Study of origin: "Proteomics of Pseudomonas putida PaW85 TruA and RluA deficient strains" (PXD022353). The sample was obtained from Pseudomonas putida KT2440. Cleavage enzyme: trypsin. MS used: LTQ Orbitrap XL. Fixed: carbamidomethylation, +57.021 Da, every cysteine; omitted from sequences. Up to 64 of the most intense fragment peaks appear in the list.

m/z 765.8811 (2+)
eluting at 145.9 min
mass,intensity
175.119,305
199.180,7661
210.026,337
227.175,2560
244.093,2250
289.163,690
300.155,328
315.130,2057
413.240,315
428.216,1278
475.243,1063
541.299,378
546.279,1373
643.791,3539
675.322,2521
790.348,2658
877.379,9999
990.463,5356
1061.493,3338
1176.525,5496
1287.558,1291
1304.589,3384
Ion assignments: 175.119 = y1, 199.180 = a2, 227.175 = b2, 244.093 = int QD, 289.163 = y2, 300.155 = int DAL, 315.130 = int QDA, 428.216 = int IQDA, 475.243 = y3, 541.299 = b5, 546.279 = y4, 643.791 = y11-H2O++, 675.322 = y5, 790.348 = y6, 877.379 = y7, 990.463 = y8, 1061.493 = y9, 1176.525 = y10, 1287.558 = y11-NH3, 1304.589 = y11
Suggested sequence: LIQDALSDEAWNR
ID confidence: secure
Molecular formula: C66H103N19O23
Calculated monoisotopic mass: 1529.7474 Da
Cleavages seen: 11 of 12
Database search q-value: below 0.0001
Organism: Pseudomonas putida
Precursor neutral mass: 1529.748 Da